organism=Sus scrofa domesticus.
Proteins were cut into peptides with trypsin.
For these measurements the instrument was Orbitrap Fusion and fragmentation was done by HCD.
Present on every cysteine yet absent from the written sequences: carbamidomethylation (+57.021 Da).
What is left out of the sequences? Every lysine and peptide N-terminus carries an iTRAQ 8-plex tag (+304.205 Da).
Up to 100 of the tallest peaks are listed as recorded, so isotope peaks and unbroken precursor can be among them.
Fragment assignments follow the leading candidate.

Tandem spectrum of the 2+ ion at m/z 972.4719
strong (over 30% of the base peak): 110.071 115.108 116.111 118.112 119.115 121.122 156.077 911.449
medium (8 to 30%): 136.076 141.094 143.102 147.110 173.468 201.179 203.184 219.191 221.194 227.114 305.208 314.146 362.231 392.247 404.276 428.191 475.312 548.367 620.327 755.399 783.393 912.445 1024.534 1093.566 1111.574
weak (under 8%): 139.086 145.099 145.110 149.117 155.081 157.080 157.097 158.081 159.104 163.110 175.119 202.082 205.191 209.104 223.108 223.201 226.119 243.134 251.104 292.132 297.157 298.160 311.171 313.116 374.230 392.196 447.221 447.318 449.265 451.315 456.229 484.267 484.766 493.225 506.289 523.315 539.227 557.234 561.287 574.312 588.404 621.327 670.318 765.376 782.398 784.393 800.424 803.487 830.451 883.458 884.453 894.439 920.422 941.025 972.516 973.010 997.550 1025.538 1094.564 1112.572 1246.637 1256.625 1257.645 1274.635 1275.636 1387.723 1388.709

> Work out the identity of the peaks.
y1 at 156.077, y2 at 227.114, y3 at 314.146, y4 at 428.191, y5 at 557.234, y6 at 670.318, y8 at 920.422, b1 at 392.247, b2 at 449.265, b3 at 506.289, b4 at 620.327, b5 at 783.393, b6 at 911.449, b7 at 1024.534, b8 at 1111.574, b9 at 1274.635, b10 at 1387.723, y2-H2O at 209.104, y5-H2O at 539.227, b5-H2O at 765.376, b6-NH3 at 894.439, b8-H2O at 1093.566, b9-H2O at 1256.625, a5 at 755.399, a6 at 883.458, a9 at 1246.637, int. NS at 202.082, int. SY-CO at 223.108, int. LE at 243.134, int. SY at 251.104, int. YQ at 292.132, imm(H) at 110.071, imm(Y) at 136.076, reporter at 115.108, reporter at 116.111, reporter at 118.112, reporter at 119.115, reporter at 121.122, y1 isotope at 157.080, b4 isotope at 621.327, b5 isotope at 784.393, a6 isotope at 884.453, b6 isotope at 912.445, b7 isotope at 1025.538, b8-H2O isotope at 1094.564, b8 isotope at 1112.572, b9 isotope at 1275.636

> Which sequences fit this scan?
SGGNYQISYLENSAH
Match probability: 99%

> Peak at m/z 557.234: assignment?
m/z 557.234 is assigned as y5, that is, the last 5 residues (ENSAH), charge 1+.

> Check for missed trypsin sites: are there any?
No missed cleavages.

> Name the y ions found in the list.
y1, y2, y3, y4, y5, y6 and y8.